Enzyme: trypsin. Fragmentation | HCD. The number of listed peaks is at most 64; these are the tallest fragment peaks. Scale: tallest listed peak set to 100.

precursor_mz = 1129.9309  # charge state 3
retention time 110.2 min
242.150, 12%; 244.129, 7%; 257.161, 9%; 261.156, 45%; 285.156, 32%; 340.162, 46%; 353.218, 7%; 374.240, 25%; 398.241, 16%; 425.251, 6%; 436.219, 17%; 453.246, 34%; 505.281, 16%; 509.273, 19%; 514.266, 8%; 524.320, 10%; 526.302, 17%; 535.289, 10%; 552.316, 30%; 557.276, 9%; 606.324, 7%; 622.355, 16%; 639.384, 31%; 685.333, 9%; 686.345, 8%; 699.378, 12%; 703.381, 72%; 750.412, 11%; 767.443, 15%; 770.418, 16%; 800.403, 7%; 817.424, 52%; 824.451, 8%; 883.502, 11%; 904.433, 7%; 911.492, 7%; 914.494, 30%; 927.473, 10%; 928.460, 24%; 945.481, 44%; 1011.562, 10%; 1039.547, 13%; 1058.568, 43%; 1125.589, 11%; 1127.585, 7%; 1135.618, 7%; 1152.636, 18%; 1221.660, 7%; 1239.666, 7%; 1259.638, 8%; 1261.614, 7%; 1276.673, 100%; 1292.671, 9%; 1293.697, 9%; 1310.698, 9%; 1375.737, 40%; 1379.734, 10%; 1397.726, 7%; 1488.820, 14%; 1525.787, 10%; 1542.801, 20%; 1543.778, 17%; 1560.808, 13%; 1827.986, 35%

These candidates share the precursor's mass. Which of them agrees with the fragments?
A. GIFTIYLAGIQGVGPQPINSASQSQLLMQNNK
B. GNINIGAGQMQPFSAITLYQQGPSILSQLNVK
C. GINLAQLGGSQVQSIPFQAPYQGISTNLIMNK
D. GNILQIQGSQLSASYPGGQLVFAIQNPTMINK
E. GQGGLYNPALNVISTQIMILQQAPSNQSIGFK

Answer: D

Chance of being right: 0.99
Labelled peaks: 261.156 y2 | 374.240 y3 | 505.281 y4 | 606.324 y5 | 703.381 y6 | 817.424 y7 | 945.481 y8 | 1058.568 y9 | 1276.673 y11 | 1375.737 y12 | 1488.820 y13 | 1827.986 y17 | 914.494 y17(2+) | 285.156 b3 | 398.241 b4 | 526.302 b5 | 639.384 b6 | 767.443 b7 | 824.451 b8 | 911.492 b9 | 1039.547 b10 | 1152.636 b11 | 1239.666 b12 | 1310.698 b13 | 1397.726 b14 | 1560.808 b15 | 244.129 y2-NH3 | 686.345 y6-NH3 | 800.403 y7-NH3 | 927.473 y8-H2O | 928.460 y8-NH3 | 1259.638 y11-NH3 | 509.273 b5-NH3 | 622.355 b6-NH3 | 750.412 b7-NH3 | 1135.618 b11-NH3 | 1221.660 b12-H2O | 1293.697 b13-NH3 | 1379.734 b14-H2O | 1542.801 b15-H2O | 1543.778 b15-NH3 | 257.161 a3 | 883.502 a9 | 1011.562 a10 | 242.150 internal-LQ | 340.162 internal-QNP | 453.246 internal-IQNP | 552.316 internal-PGGQLV | 557.276 internal-PTMIN